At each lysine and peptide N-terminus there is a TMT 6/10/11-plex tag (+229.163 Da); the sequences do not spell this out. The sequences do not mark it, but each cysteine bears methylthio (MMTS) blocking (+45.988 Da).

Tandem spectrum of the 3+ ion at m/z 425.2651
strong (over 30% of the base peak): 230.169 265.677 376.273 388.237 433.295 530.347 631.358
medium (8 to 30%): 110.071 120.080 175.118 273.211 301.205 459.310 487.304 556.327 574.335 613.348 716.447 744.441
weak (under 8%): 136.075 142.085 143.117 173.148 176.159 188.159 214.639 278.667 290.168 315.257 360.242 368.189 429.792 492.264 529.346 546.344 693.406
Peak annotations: 376.273: y1 +K; 433.295: y2 +G; 530.347: y3 +P; 265.677: y3++; 301.205: b1 +A; 388.237: b2 +S; 487.304: b3 +V; 574.335: b4 +S; 631.358: b5 +G; 744.441: b6 +I; 556.327: b4-H2O; 613.348: b5-H2O; 273.211: a1; 360.242: a2; 459.310: a3; 546.344: a4; 716.447: a6; 230.169: whole tag
First choice: ASVSGIPGK
Match probability: 0.99
Not ruled out: none
Mods: only the fixed ones
Chemical formula: C51[13C]8H102N12[15N]2O16
Share of listed intensity explained: 85%
Bond coverage: 8 of 8
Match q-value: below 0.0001
Order not fixed by the main ion series: none

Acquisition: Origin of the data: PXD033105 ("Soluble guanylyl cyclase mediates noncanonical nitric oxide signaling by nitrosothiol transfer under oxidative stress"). The study's record names Mus musculus and Rattus norvegicus. The enzyme used for digestion was trypsin. The instrument used was Q Exactive HF.